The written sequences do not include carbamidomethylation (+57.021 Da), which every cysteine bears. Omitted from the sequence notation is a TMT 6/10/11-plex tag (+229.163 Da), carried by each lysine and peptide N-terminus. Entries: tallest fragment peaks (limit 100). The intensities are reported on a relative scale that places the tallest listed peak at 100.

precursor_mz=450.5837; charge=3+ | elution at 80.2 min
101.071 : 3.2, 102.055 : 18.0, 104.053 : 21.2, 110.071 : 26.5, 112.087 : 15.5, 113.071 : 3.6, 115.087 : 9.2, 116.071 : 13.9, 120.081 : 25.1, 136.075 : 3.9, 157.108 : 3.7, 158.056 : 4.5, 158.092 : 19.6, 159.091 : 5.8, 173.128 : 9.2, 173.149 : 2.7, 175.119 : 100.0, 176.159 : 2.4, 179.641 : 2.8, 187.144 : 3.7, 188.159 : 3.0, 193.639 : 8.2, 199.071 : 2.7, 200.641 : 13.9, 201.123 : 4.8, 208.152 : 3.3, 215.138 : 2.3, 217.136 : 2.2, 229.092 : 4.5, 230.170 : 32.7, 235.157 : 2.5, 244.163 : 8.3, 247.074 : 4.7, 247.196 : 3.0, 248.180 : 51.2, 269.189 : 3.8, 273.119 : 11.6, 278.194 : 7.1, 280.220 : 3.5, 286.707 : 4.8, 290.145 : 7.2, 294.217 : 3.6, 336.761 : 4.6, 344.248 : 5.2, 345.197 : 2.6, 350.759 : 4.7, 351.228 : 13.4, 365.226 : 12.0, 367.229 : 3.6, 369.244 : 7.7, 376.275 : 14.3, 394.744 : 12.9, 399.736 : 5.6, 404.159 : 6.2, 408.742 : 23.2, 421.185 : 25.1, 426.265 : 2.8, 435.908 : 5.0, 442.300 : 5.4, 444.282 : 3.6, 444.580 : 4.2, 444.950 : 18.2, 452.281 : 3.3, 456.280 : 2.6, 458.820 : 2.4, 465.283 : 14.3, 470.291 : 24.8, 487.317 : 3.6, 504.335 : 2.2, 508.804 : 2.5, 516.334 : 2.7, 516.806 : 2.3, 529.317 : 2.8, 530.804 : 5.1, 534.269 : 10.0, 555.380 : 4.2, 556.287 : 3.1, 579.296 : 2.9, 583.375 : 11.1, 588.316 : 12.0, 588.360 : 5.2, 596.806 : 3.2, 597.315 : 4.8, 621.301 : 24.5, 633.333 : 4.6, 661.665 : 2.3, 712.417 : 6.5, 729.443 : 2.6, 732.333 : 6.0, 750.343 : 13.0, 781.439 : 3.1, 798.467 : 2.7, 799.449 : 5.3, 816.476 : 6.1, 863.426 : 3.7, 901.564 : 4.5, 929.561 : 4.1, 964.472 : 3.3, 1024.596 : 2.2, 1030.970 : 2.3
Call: RTIESLMDR - 0.99
Formula: C53[13C]4H101N16[15N]O18S
Calculated mass: 1348.7336 Da
Precursor error: -3.2 ppm
Bonds covered: 8 of 8
Residues whose order the peaks leave open: none
Peak assignments: y1 = 175.119 | intact tag = 230.170 | y3 = 421.185 | b2-NH3 = 470.291 | y5 = 621.301 | b5++ = 408.742 | imm. M = 104.053 | y1-NH3 = 158.092 | imm. E = 102.055 | imm. R-NH3 = 112.087 | b6++ = 465.283 | y6 = 750.343 | b4++ = 365.226 | b8++ = 588.316 | y2-NH3 = 273.119 | b3-NH3 = 583.375 | y4 = 534.269 | int(SL-CO) = 173.128 | b2++ = 244.163 | b1++ = 193.639 | y2 = 290.145 | b4-NH3 = 712.417 | y3-NH3 = 404.159 | b5 = 816.476 | y6-H2O = 732.333 | b5-H2O++ = 399.736 | b5-NH3 = 799.449 | b7++ = 530.804 | int(SL) = 201.123 | int(MD) = 247.074 | a6 = 901.564 | parent-H2O+++ = 444.580 | b6 = 929.561 | y7 = 863.426 | int(TI-CO) = 187.144 | y1-H2O = 157.108 | b2 = 487.317 | y8 = 964.472 | b5-H2O = 798.467 | b6-H2O++ = 456.280 | b4 = 729.443 | b2-H2O++ = 235.157 | int(TI) = 215.138

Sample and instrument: Biological source: Mus musculus. Experimental condition: material: primary lung fibroblasts; tmt channels: control, hypoosmotic, hyperosmotic, low temperature, high temperature (duplicates) mixed in one run. Protease: trypsin. Mass spectrometer: Q Exactive. Fragmentation method: HCD.